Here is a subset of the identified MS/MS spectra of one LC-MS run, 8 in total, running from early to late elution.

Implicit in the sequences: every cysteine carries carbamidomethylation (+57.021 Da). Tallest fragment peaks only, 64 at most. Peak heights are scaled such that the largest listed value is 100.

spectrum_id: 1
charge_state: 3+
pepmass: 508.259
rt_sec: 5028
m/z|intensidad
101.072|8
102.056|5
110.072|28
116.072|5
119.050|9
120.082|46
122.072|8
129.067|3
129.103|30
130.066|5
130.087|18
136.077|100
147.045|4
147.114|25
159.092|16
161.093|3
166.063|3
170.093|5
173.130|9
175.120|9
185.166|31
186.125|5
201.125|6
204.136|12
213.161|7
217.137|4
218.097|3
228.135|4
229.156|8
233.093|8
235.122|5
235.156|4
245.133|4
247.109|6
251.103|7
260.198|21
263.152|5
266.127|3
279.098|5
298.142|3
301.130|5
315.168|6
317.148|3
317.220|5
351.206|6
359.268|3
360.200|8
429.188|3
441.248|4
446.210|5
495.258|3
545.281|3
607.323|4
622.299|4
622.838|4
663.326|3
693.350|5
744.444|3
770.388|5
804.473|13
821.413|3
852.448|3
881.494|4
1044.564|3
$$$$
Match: YDSIYHQLQDLK (0.90)
Backbone bonds with an ion: 4 of 11
Observed mass: 1521.755 Da
What each peak is: 101.072 (immonium Q); 110.072 (immonium H); 129.103 (y1-H2O); 130.087 (y1-NH3); 136.077 (immonium Y); 147.114 (y1); 251.103 (a2); 260.198 (y2); 279.098 (b2); 429.188 (internal-YHQ); 441.248 (y7++); 622.838 (y10++); 881.494 (y7)

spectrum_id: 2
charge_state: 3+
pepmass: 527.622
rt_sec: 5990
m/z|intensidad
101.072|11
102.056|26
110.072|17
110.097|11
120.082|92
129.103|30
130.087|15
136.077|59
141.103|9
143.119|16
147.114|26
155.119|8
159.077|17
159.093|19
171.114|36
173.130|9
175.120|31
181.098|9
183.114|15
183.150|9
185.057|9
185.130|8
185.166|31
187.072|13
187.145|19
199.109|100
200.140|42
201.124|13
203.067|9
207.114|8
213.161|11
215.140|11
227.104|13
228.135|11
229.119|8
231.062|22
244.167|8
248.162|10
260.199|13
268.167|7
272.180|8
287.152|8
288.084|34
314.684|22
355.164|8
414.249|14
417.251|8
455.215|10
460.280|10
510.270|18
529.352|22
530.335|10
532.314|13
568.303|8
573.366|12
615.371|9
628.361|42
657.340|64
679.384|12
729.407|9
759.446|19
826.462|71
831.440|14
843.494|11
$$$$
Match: FRPTLTDAFGNLTK (0.90)
Backbone bonds with an ion: 6 of 13
Observed mass: 1579.844 Da
What each peak is: 120.082 (immonium F); 129.103 (y1-H2O); 130.087 (y1-NH3); 147.114 (y1); 248.162 (y2); 287.152 (b2-NH3); 532.314 (y5); 615.371 (b5); 679.384 (y6); 831.440 (b7)

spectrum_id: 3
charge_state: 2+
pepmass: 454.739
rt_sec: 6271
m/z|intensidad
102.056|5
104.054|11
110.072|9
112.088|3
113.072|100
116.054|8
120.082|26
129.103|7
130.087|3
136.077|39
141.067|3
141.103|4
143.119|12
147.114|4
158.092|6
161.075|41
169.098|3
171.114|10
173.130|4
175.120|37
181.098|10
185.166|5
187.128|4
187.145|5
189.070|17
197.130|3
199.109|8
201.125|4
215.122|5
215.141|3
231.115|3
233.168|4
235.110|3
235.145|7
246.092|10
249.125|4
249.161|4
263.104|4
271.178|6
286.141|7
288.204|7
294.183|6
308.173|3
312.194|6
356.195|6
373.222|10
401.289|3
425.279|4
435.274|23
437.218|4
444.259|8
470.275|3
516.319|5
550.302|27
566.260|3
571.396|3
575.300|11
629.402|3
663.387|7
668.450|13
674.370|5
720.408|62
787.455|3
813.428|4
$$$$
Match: GMGLDFLR (0.99)
Backbone bonds with an ion: 6 of 7
Observed mass: 907.463 Da
What each peak is: 104.054 (immonium M); 112.088 (immonium R-NH3); 120.082 (immonium F); 143.119 (internal-GL-CO); 158.092 (y1-NH3); 161.075 (a2); 171.114 (internal-GL); 175.120 (y1); 189.070 (b2); 235.110 (internal-DF-CO); 246.092 (b3); 263.104 (internal-DF); 271.178 (y2-NH3); 286.141 (internal-GLD); 288.204 (y2); 435.274 (y3); 550.302 (y4); 663.387 (y5); 720.408 (y6)

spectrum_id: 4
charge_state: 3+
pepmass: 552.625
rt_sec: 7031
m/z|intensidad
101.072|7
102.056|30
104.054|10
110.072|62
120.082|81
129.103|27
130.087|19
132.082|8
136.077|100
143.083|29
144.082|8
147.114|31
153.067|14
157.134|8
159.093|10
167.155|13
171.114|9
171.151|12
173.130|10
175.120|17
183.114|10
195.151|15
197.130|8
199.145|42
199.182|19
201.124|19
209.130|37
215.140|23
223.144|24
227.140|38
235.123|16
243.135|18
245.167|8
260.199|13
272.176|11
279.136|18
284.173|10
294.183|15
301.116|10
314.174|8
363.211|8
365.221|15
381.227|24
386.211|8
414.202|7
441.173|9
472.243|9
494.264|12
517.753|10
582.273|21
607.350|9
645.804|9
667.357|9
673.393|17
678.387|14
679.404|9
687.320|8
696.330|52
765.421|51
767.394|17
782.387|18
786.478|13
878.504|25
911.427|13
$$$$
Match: LGGYMNAYIDQGLLK (0.90)
Backbone bonds with an ion: 5 of 14
Observed mass: 1654.853 Da
What each peak is: 101.072 (immonium Q); 104.054 (immonium M); 129.103 (y1-H2O); 130.087 (y1-NH3); 136.077 (immonium Y); 147.114 (y1); 171.114 (b2); 260.199 (y2); 673.393 (y6); 786.478 (y7)

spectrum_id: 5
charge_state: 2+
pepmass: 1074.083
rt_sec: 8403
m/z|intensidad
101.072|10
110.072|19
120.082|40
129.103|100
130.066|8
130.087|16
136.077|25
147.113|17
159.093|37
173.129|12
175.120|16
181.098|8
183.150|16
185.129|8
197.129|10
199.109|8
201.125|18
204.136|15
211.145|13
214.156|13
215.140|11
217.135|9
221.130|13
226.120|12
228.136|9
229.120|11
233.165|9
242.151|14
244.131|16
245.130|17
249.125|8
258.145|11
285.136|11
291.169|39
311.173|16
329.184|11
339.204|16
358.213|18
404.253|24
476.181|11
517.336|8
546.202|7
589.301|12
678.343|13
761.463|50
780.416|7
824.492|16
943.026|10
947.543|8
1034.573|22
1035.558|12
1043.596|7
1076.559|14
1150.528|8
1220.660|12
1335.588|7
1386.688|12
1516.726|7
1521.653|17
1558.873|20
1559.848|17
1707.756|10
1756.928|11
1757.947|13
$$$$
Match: FDKPTPIQSVSWPFLLSGK (0.99)
Backbone bonds with an ion: 11 of 18
Observed mass: 2146.151 Da
What each peak is: 101.072 (immonium Q); 120.082 (immonium F); 129.103 (y1-H2O); 130.087 (y1-NH3); 147.113 (y1); 159.093 (immonium W); 204.136 (y2); 258.145 (internal-LSG); 291.169 (y3); 311.173 (internal-IQS-H2O); 329.184 (internal-IQS); 339.204 (internal-PIQ); 358.213 (internal-PFL); 404.253 (y4); 517.336 (y5); 589.301 (b5); 761.463 (y7); 943.026 (y17++); 947.543 (y8); 1034.573 (y9); 1220.660 (y11); 1558.873 (y14)

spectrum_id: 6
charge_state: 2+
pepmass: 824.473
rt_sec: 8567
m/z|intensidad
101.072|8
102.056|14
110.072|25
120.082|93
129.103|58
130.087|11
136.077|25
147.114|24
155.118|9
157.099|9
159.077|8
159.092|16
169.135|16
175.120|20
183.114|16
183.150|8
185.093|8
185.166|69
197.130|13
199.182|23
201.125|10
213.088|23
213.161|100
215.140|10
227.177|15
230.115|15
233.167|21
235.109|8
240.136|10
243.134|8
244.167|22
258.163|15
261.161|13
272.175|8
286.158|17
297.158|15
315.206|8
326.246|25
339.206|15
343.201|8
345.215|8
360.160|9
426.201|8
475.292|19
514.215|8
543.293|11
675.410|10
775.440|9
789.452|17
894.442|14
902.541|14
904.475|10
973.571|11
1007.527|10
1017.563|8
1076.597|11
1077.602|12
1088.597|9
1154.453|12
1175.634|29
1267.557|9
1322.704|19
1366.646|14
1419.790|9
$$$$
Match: VLLFSDALNTVNTLK (0.99)
Backbone bonds with an ion: 10 of 14
Observed mass: 1646.931 Da
What each peak is: 120.082 (immonium F); 129.103 (y1-H2O); 130.087 (y1-NH3); 147.114 (y1); 185.166 (a2); 213.161 (b2); 326.246 (b3); 475.292 (y4); 675.410 (y6); 789.452 (y7); 902.541 (y8); 973.571 (y9); 1088.597 (y10); 1175.634 (y11); 1322.704 (y12)

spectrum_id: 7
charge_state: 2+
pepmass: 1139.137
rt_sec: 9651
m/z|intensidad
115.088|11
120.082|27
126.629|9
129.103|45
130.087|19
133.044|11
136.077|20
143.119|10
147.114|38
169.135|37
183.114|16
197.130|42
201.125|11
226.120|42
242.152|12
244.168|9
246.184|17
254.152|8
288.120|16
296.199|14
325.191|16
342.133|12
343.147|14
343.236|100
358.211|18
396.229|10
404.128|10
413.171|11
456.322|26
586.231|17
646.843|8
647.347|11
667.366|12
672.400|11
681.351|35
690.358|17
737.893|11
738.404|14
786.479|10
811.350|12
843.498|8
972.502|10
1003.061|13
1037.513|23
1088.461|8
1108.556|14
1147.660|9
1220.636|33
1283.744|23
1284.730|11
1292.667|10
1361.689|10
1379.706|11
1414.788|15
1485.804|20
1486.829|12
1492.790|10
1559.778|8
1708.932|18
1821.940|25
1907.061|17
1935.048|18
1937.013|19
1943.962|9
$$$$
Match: YALYRPSADALASIISELPVK (0.99)
Backbone bonds with an ion: 11 of 20
Observed mass: 2276.259 Da
What each peak is: 129.103 (y1-H2O); 130.087 (y1-NH3); 136.077 (immonium Y); 147.114 (y1); 246.184 (y2); 343.236 (y3); 456.322 (y4); 646.843 (b12++); 647.347 (b12++ isotope); 667.366 (b5); 672.400 (y6); 681.351 (b13-H2O++); 690.358 (b13++); 737.893 (b14-H2O++); 1037.513 (b9); 1108.556 (b10); 1292.667 (b12); 1361.689 (b13-H2O); 1379.706 (b13); 1492.790 (b14); 1821.940 (b17); 1935.048 (b18)

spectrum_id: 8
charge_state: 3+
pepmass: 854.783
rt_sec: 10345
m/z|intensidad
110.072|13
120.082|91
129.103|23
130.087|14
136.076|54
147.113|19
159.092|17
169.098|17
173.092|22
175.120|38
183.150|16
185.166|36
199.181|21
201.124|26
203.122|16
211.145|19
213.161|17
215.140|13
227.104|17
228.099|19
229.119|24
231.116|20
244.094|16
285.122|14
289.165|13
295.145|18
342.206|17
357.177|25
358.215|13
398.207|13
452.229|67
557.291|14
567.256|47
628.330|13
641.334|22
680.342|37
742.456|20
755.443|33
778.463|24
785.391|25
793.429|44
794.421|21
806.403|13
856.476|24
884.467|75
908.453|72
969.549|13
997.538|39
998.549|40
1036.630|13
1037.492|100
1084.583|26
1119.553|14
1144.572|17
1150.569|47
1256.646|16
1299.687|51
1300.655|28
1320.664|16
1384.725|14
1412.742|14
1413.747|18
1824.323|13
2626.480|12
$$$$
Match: VWDRDIVISGTGLIEDLLDYNR (0.99)
Backbone bonds with an ion: 16 of 21
Observed mass: 2561.327 Da
What each peak is: 136.076 (immonium Y); 159.092 (immonium W); 175.120 (y1); 185.166 (internal-IV-CO); 201.124 (internal-IS); 213.161 (internal-IV); 229.119 (internal-DI); 289.165 (y2); 342.206 (internal-DLL); 452.229 (y3); 557.291 (b4); 567.256 (y4); 641.334 (b12-H2O++); 680.342 (y5); 785.391 (b6); 793.429 (y6); 856.476 (a7); 884.467 (b7); 908.453 (y7); 997.538 (b8); 998.549 (b18++); 1037.492 (y8); 1084.583 (b9); 1150.569 (y9); 1299.687 (b12); 1320.664 (y11); 1412.742 (b13); 1413.747 (b13 isotope)

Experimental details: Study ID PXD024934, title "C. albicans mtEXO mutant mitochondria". organism=Candida albicans. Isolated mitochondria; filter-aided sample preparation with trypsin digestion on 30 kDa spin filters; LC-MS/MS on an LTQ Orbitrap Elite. Conditions of this sample: material: isolated mitochondria; extract: FASP trypsin digest. Cleaved with trypsin. Acquisition: HCD on LTQ Orbitrap Elite.